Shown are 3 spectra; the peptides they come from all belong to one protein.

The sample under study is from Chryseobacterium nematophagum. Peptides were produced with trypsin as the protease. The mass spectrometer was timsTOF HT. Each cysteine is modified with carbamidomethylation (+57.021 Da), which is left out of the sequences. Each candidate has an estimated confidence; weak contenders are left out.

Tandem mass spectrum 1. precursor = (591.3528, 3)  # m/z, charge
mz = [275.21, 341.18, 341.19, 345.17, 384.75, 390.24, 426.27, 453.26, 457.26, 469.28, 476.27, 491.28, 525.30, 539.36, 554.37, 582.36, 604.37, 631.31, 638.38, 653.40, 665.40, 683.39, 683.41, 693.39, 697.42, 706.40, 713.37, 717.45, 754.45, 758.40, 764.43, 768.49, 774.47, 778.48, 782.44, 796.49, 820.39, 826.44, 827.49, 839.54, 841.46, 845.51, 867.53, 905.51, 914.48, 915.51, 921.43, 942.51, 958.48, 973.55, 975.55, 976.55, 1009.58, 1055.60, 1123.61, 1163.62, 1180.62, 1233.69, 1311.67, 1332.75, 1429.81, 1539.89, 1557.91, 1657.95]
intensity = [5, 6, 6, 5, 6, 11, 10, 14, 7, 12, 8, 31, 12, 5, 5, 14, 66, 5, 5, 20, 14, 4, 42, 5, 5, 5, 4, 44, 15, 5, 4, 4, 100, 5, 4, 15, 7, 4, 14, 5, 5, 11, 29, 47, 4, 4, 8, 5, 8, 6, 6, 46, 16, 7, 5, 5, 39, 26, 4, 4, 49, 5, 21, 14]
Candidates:
  ITKPVSGIAMGLITDKK [secure, 99%]
Fragment annotation:
y2	275.21
y3	390.24
y4	491.28
y5	604.37
y6	717.45
y7	774.47
y8	905.51
y8^2	453.26
y9	976.55
y12	1233.69
y13	1332.75
y14	1429.81
y15	1557.91
b5	539.36
b7	683.41
b8	796.49
b9	867.53
b11	1055.60
y14-H2O^2	706.40
y15-H2O	1539.89
b7-H2O	665.40
b8-H2O	778.48
a9	839.54
int TDK	345.17
int TKPV	426.27
int PVSGIA	525.30

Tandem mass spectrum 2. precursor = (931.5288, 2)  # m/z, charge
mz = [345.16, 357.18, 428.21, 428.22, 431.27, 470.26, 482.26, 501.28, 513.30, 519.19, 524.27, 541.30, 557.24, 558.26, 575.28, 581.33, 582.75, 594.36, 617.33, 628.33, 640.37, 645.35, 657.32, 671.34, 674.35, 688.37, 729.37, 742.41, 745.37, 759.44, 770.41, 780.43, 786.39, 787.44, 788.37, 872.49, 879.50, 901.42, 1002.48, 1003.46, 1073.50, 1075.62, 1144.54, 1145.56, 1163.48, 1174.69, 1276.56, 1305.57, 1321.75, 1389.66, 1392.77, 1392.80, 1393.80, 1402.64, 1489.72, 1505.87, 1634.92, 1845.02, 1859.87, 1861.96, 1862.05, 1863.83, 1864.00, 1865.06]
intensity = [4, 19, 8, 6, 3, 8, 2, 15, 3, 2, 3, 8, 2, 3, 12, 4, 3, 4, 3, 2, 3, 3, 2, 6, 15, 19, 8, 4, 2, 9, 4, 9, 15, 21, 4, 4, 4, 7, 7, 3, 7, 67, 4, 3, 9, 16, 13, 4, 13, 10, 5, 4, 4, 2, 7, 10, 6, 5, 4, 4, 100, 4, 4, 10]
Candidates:
  INEIAFVPVVGEVYKGK [secure, 99%]
Fragment annotation:
y5	594.36
y7	780.43
y8	879.50
y10	1075.62
y11	1174.69
y12	1321.75
y13	1392.80
y14	1505.87
y15	1634.92
b3	357.18
b4	470.26
b5	541.30
b6	688.37
b7	787.44
b5-NH3	524.27
b6-NH3	671.34
b7-NH3	770.41
a5	513.30
a7	759.44
prec	1862.05
int IAFV	431.27
int PVVGEV	581.33
y13 M+1	1393.80
Probably mixed in: NMVTGAAQM(ox)DGAILVCAATDGPMPQTR, charge 3, m/z 931.43; its peaks: b3 345.16, y4 501.28, y6 729.37, y7 786.39, y8 901.42, y10 1073.50, y11 1144.54, b12 1163.48, b13 1276.56, b14 1389.66

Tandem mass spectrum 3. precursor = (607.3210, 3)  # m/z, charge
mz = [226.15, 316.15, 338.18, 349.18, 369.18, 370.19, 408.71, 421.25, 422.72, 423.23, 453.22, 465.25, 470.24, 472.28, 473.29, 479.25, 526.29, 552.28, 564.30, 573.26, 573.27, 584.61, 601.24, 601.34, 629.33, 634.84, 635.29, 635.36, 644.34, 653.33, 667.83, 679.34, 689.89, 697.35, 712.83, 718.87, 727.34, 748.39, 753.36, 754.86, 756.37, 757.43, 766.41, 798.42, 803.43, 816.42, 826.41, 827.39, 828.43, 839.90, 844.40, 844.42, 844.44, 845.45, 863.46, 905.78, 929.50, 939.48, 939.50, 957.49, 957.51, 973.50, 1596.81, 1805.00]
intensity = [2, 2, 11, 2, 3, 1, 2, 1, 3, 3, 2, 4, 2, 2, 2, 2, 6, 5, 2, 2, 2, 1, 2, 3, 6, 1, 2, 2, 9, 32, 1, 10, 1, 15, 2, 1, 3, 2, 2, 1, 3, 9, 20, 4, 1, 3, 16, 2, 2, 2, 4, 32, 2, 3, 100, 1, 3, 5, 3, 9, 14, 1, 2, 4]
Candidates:
  EAKPGVDFLPLTVDYR [secure, 99%]
Fragment annotation:
y2	338.18
y3	453.22
y4	552.28
y5	653.33
y6	766.41
y7	863.46
b7	697.35
b7^2	349.18
b8	844.42
b8^2	422.72
b9	957.51
b9^2	479.25
b12^2	634.84
y6-H2O	748.39
y7-H2O	845.45
y7-H2O^2	423.23
b5-H2O	465.25
b7-H2O	679.34
b8-H2O	826.41
b8-NH3	827.39
b9-H2O	939.48
a8	816.42
int KP	226.15
int PGVD	369.18
int PLTVD	526.29
int PGVDFL	629.33

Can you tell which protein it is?
Polyribonucleotide nucleotidyltransferase (pnp, A0A3M7TIS5).

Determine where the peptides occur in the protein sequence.
EAKPGVDFLPLTVDYR (52-67), ITKPVSGIAMGLITDKK (463-479), INEIAFVPVVGEVYKGK (623-639).

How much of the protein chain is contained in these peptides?
The peptides cover 50 of the 735 residues, i.e. 7%.